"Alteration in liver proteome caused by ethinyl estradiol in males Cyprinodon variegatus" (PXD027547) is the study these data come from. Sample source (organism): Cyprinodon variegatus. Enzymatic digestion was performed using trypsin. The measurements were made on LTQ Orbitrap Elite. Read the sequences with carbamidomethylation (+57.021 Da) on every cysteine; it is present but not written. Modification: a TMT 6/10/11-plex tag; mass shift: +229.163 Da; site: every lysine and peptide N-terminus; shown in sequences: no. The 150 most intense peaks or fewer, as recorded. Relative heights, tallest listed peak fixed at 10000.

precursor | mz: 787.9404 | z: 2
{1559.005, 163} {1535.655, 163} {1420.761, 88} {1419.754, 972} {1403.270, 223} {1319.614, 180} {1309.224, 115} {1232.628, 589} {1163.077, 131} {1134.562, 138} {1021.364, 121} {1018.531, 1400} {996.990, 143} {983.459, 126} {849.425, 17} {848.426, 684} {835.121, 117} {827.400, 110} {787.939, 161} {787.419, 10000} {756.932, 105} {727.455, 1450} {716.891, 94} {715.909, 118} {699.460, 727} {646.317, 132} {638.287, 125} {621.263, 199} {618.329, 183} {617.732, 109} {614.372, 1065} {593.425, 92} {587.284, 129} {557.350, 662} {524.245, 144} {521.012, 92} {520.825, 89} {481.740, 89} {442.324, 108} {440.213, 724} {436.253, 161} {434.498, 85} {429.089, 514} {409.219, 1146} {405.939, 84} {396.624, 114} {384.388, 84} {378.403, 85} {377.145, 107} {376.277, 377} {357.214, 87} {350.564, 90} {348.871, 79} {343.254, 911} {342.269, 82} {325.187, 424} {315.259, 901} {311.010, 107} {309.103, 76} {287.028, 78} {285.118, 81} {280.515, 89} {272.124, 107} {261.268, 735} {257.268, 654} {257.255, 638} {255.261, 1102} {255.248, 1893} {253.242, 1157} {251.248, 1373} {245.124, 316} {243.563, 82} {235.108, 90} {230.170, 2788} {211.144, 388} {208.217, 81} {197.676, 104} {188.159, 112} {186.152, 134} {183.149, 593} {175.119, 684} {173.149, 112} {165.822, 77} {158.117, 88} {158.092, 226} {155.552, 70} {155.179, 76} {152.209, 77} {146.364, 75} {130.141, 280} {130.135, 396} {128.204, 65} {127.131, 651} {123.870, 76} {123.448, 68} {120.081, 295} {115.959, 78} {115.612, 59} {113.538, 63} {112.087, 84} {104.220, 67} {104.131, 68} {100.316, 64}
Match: IVDGLPINDFSR
Match confidence: very strong
Modified residues: only the fixed ones
Elemental formula: C68[13C]4H116N17[15N]O21
Calculated monoisotopic mass: 1573.8667 Da
Error: -0.3 ppm
Explained intensity: 40%
Bond coverage: 9 of 11
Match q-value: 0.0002
Residues the ladder does not order: P6-I7, F10-S11
Marked peaks: 175.119 (y1) | 409.219 (y3) | 524.245 (y4) | 638.287 (y5) | 848.426 (y7) | 1018.531 (y9) | 1232.628 (y11) | 343.254 (b1) | 442.324 (b2) | 557.350 (b3) | 614.372 (b4) | 727.455 (b5) | 158.092 (y1-NH3) | 245.124 (y2-NH3) | 621.263 (y5-NH3) | 315.259 (a1) | 699.460 (a5) | 787.939 (prec²⁺) | 272.124 (int(VDG)) | 325.187 (int(PIN)) | 377.145 (int(NDF)) | 440.213 (int(PIND)) | 587.284 (int(PINDF)) | 112.087 (Imm-R-NH3) | 120.081 (Imm-F) | 230.170 (cleaved tag) | 127.131 (reporter ion) | 130.135 (reporter ion) | 130.141 (reporter ion) | 849.425 (y7 isotope)